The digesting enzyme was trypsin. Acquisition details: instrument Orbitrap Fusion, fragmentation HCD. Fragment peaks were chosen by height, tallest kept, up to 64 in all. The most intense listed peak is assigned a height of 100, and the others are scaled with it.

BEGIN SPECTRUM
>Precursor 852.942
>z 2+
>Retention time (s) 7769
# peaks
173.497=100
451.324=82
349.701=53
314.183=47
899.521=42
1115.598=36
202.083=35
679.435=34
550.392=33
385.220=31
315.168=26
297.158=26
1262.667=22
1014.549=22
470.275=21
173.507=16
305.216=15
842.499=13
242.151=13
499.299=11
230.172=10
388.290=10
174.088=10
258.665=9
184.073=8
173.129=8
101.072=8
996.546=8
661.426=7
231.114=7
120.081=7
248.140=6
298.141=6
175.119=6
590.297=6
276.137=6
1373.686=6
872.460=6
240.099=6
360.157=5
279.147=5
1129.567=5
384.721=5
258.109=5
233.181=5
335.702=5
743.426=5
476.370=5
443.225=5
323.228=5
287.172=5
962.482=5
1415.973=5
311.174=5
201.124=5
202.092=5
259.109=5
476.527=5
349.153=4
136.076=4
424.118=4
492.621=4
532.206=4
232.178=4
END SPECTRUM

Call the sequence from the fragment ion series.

Neutral mass 1703.869 Da (precursor m/z 852.942, 2+).

y series, C-terminal residue first, counted from water plus a proton (19.018):
y1 451.324: +432.306 = K(+304.21)
y2 550.392: +99.068 = V
y3 679.435: +129.043 = E
y4 842.499: +163.064 = Y
y5 899.521: +57.022 = G
y6 1014.549: +115.028 = D
y7 1115.598: +101.049 = T
y8 1262.667: +147.069 = F
Subtract the last y ion from the whole peptide (MH+): 442.21 = a stretch that the mass alone does not identify

b ladder as read from the N-terminus, with a proton (1.007) as the base:
b2 202.083: +201.076 = a gap that fits N + S (order open)
b3 315.168: +113.085 = L/I
b4 443.225: +128.057 = Q
b5 590.297: +147.072 = F

The steps fix {201.076}LQFTDGYEVK[TMTpro], where a mass stands for residues that they leave open. L = Leu or Ile.

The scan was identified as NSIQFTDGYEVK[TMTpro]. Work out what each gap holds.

Gap 201.076 -> NS (201.075)
Total: 1703.869 Da calculated, 1703.869 Da from the precursor.

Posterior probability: 99%
Fragment ions: 451.324 y(1), 550.392 y(2), 679.435 y(3), 842.499 y(4), 899.521 y(5), 1014.549 y(6), 1115.598 y(7), 1262.667 y(8), 202.083 b(2), 315.168 b(3), 443.225 b(4), 590.297 b(5), 661.426 y(3)-H2O, 996.546 y(6)-H2O, 184.073 b(2)-H2O, 297.158 b(3)-H2O, 298.141 b(3)-NH3, 174.088 a(2), 287.172 a(3), 173.129 int(SI-CO), 201.124 int(SI), 242.151 int(IQ), 248.140 int(QF-CO), 276.137 int(QF), 101.072 immonium Q, 120.081 immonium F, 136.076 immonium Y, 305.216 whole tag